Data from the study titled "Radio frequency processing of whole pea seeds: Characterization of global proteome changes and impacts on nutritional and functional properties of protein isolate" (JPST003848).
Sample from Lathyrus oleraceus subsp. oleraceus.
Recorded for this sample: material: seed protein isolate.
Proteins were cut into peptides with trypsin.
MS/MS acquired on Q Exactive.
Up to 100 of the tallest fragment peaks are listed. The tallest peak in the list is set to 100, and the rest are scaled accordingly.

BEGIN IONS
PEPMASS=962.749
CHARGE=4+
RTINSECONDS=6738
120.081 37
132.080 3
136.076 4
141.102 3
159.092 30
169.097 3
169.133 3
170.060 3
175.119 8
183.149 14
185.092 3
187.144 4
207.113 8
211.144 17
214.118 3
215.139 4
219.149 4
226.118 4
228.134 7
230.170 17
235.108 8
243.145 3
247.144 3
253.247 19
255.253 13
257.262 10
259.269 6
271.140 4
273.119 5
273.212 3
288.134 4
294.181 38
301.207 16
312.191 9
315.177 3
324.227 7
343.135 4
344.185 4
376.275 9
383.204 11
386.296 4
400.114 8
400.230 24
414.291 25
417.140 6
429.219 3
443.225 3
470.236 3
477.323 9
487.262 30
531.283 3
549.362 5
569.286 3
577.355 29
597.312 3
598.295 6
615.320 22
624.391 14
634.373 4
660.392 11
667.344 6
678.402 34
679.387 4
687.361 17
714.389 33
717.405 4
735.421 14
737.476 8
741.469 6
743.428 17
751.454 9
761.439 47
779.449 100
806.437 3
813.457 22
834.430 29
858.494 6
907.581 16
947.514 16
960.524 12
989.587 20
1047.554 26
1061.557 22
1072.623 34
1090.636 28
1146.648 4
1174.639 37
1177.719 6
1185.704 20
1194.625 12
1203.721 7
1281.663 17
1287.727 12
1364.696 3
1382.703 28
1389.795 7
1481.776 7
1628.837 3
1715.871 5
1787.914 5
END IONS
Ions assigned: y1 175.119, y4 400.230, y5 487.262, y6 615.320, y7 714.389, y8 813.457, y9 960.524, y10 1047.554, y11 1194.625, y12 1281.663, y13 1382.703, y14 1481.776, y15 1628.837, y16 1715.871, b1 301.207, b2 414.291, b3 577.355, b4 678.402, b5 779.449, b7 989.587, b8 1090.636, b9 1203.721, b10 1389.795, y4-NH3 383.204, y5-NH3 470.236, y6-H2O 597.312, y6-NH3 598.295, y13-H2O 1364.696, b4-H2O 660.392, b5-H2O 761.439, b6-H2O 858.494, b8-H2O 1072.623, b9-H2O 1185.704, a1 273.212, a2 386.296, a3 549.362, a5 751.454, int(PA-CO) 141.102, int(PA) 169.097, int(PL-CO) 183.149, int(SP) 185.092, int(LT-CO) 187.144, int(SF-CO) 207.113, int(PL) 211.144, int(NV) 214.118, int(LT) 215.139, int(FV-CO) 219.149, int(PAG) 226.118, int(VQ) 228.134, int(SF) 235.108, int(FV) 247.144, int(GNV) 271.140, int(TGN) 273.119, int(TPL-H2O) 294.181, int(TPL) 312.191, int(WDD) 417.140, immonium F 120.081, immonium Y 136.076, immonium W 159.092, tag ion 230.170
ID: [TMT6plex]-ALYTTPLTLWDDATGNVASFVTSFSFVVQSPAGR, 99%
Formula: C174[13C]4H268N41[15N]O53
Calculated monoisotopic mass: 3846.9671 Da
Explained intensity: 71%
Bonds covered: 23 of 33
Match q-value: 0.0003
Protein match: Legume lectin domain-containing protein (KIW84_064750, A0A9D4WCH9)
Residues: 82-115
Taxon: Pisum sativum
Precursor neutral mass: 3846.967 Da
Order not shown by the fragments: P6-L7, D11-A18, P31-G33
Probable co-eluting peptide: [TMT6plex]-TGNNAFINLIPLLVGNVGLIFTK[TMT6plex], charge 3, m/z 962.91; its peaks: y1 376.275, y2 477.323, y3 624.391, b5 687.361, y4 737.476, b6 834.430, y6 907.581, b7 947.514, b8 1061.557, b9 1174.639, y9 1177.719, b10 1287.727